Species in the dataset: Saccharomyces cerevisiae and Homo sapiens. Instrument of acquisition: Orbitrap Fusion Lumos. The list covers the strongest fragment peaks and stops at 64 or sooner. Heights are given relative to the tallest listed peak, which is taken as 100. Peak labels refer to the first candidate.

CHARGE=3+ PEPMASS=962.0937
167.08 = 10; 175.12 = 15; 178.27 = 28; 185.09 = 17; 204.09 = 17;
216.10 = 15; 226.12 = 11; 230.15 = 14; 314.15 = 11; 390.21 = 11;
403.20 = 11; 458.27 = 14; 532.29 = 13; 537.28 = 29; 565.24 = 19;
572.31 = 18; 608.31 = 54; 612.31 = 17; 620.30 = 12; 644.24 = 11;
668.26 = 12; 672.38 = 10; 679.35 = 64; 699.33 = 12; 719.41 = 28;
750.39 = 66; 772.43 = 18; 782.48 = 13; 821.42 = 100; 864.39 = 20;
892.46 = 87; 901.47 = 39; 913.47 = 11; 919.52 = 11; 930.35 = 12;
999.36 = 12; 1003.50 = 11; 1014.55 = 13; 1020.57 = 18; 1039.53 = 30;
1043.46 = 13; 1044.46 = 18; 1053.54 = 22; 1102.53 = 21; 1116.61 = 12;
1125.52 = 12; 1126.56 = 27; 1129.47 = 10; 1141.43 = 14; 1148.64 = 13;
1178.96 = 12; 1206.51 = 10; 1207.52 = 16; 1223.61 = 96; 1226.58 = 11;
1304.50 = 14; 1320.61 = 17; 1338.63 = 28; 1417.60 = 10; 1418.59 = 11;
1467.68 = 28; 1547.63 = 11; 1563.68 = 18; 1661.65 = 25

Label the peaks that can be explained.
175.12,y1+
390.21,y4+
537.28,y5+
608.31,y6+
679.35,y7+
750.39,y8+
821.42,y9+
892.46,y10+
1039.53,y11+
1126.56,y12+
1223.61,y13+
612.31,y13++
1338.63,y14+
1467.68,y15+
230.15,b2+
668.26,b6+
1141.43,b10+
1304.50,b11+
1661.65,b14+
699.33,b7-H3PO4+
1043.46,b10-H3PO4+
1206.51,b11-H3PO4+
644.24,b11-NH3++
1563.68,b14-H3PO4+
167.08,int(PS-H2O)
185.09,int(PS)
216.10,int(SQ)
403.20,int(PSFA)

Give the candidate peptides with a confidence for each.
TKS[Phospho]VGDEESQYIEDPSFAAAAAFTGGR (prob. 95%)

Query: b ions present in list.
b2, b6, b10, b11 and b14.

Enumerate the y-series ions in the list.
y1, y4, y5, y6, y7, y8, y9, y10, y11, y12, y13, y14 and y15.

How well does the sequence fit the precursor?
The m/z calculates to 962.0939, so the error is -0.3 ppm.